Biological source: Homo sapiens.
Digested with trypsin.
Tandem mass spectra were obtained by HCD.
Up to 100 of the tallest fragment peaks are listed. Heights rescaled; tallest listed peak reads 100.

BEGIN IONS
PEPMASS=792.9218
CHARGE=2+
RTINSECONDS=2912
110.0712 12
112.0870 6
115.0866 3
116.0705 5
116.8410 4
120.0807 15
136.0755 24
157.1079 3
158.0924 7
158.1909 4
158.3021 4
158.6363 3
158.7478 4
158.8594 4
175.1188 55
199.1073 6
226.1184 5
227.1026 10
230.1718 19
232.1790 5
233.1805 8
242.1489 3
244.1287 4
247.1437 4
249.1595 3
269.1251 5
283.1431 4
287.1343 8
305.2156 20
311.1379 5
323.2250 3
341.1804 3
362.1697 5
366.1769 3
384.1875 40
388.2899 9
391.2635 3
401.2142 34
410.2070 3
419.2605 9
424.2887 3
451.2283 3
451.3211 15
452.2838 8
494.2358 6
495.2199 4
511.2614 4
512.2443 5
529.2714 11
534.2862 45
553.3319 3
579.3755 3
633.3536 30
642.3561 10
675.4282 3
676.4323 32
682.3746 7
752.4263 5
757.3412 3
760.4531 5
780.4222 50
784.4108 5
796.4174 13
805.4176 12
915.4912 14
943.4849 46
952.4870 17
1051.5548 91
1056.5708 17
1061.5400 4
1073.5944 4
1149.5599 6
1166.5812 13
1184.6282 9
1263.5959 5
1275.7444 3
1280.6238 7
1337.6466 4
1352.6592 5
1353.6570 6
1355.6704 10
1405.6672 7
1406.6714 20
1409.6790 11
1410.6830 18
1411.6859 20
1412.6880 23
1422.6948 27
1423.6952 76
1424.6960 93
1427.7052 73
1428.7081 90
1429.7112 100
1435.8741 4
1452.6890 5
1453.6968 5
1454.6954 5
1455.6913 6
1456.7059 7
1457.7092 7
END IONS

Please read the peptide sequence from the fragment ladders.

Precursor (2+) at m/z 792.9218: neutral mass 1583.829 Da.

Beginning at water plus a proton (19.018), read the y ions from the C-terminus:
y1 175.1188: +156.1010 = R
y3 401.2142: +226.0954 = possibly E + P (order not shown)
y4 529.2714: +128.0572 = Q
y5 642.3561: +113.0847 = L/I
y6 805.4176: +163.0615 = Y
y7 952.4870: +147.0694 = F
y8 1051.5548: +99.0678 = V
y9 1166.5812: +115.0264 = D
The whole peptide (MH+) lies 418.26 above the last y ion, matching N with the terminal +304.21

The b ladder begins at 1.007 (a proton) and is read from the N-terminus:
b1 419.2605: +418.2532 = N with the terminal +304.21
b2 534.2862: +115.0257 = D
b3 633.3536: +99.0674 = V
b4 780.4222: +147.0686 = F
b5 943.4849: +163.0627 = Y
b6 1056.5708: +113.0859 = L/I
b7 1184.6282: +128.0574 = Q
Taking water and the last b ion from MH+ leaves 382.20 = a stretch that the mass alone does not identify

Partial sequence: [TMTpro]-NDVFYLQ[226.0954 Da]R. Any L could be I.

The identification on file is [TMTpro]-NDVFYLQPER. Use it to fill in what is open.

Gap 226.0954 -> PE (226.095)
Peptide mass: 1583.827 Da (calculated).

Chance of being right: 99%
Interpreted peaks:
- immonium R-17, 112.09
- immonium F, 120.08
- immonium Y, 136.08
- y1-18, 157.11
- y1-17, 158.09
- y1, 175.12
- y2-17, 287.13
- cleaved tag, 305.22
- internal DVF, 362.17
- y3-17, 384.19
- a1, 391.26
- y3, 401.21
- internal VFY, 410.21
- b1, 419.26
- y4-18, 511.26
- y4-17, 512.24
- y4, 529.27
- b2, 534.29
- b3, 633.35
- y5, 642.36
- a4, 752.43
- b4, 780.42
- parent-17^2, 784.41
- y6, 805.42
- a5, 915.49
- b5, 943.48
- y7, 952.49
- y8, 1051.55
- b6, 1056.57
- y9-17, 1149.56
- y9, 1166.58
- b7, 1184.63